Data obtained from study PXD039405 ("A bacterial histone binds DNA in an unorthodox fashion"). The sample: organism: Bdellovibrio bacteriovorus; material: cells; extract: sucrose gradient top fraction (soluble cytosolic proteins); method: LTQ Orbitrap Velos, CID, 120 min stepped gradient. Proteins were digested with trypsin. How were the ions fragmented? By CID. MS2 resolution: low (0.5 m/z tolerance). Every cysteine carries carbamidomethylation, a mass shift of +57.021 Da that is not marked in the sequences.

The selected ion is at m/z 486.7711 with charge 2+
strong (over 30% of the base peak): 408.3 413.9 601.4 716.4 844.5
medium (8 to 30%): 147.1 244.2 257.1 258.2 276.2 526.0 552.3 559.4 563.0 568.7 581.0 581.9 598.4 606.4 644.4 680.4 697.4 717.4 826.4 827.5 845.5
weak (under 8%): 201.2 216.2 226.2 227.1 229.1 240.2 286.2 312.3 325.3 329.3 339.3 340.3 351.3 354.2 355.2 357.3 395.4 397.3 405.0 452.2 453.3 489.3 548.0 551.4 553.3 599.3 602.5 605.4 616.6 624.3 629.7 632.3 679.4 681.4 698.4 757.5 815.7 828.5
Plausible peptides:
1. GAQDIIVEK (50%)
2. GAQDILVEK (50%)
Leucine and isoleucine cannot be told apart here.
Precursor neutral mass: 971.528 Da
Annotated peaks (top candidate): 716.4 (y6), 413.9 (y7-18^2), 844.5 (y7), 601.4 (y5), 276.2 (y2), 598.4 (b6), 827.5 (y7-17), 717.4 (y6 isotope), 258.2 (y2-18), 697.4 (b7), 826.4 (b8), 845.5 (y7 isotope), 147.1 (y1), 680.4 (b7-17), 257.1 (b3), 602.5 (y5 isotope), 357.3 (y3-18), 355.2 (b4-17), 599.3 (b6 isotope), 828.5 (y7-17 isotope), 240.2 (b3-17), 229.1 (a3), 354.2 (b4-18), 681.4 (b7-17 isotope), 679.4 (b7-18)